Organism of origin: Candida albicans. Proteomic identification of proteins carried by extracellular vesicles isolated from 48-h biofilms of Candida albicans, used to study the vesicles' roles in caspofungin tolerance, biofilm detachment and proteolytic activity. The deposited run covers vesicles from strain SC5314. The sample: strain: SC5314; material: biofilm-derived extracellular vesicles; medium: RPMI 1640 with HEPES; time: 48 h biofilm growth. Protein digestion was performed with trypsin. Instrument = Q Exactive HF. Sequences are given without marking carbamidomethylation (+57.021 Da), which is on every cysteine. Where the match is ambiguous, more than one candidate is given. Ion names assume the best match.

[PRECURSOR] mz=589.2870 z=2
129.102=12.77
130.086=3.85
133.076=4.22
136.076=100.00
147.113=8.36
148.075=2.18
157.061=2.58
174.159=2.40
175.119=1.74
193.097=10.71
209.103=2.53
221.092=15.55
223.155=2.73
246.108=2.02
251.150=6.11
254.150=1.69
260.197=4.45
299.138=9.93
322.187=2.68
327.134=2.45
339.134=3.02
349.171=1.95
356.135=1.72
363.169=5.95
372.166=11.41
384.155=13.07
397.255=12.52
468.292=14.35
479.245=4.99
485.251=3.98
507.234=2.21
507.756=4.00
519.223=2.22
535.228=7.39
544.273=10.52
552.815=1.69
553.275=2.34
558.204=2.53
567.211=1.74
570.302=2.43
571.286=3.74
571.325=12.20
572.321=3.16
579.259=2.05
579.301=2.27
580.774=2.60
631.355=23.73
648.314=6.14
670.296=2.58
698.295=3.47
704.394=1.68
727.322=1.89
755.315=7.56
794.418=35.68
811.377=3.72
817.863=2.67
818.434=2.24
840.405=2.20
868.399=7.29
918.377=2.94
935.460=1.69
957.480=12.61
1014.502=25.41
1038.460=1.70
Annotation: 136.076 Imm-Y | 794.418 y6 | 1014.502 y8 | 631.355 y5 | 221.092 b2 | 468.292 y4 | 384.155 b3 | 129.102 y1-H2O | 957.480 y7 | 397.255 y3 | 372.166 YAH internal | 193.097 a2 | 299.138 YY-CO internal | 147.113 y1 | 535.228 YYAH internal | 251.150 HI internal | 479.245 y7^2 | 260.197 y2 | 507.756 y8^2 | 485.251 YAHI internal | 130.086 y1-NH3 | 918.377 b7 | 223.155 HI-CO internal | 322.187 AHI internal | 580.774 parent-NH3^2 | 209.103 AH internal | 327.134 YY internal | 507.234 b8-H2O^2
Ranked matches:
- YGYYYAHIK, probability 99%
Modified residues: none
Theoretical neutral mass: 1176.5604 Da
Precursor error: -0.8 ppm
Share of listed intensity explained: 75%
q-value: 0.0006
Protein: Crh-like protein UTR2 (UTR2, Q5AJC0)
Residues: 288-296
Species: Candida albicans
Measured neutral mass: 1176.559 Da
Order not shown by the fragments: none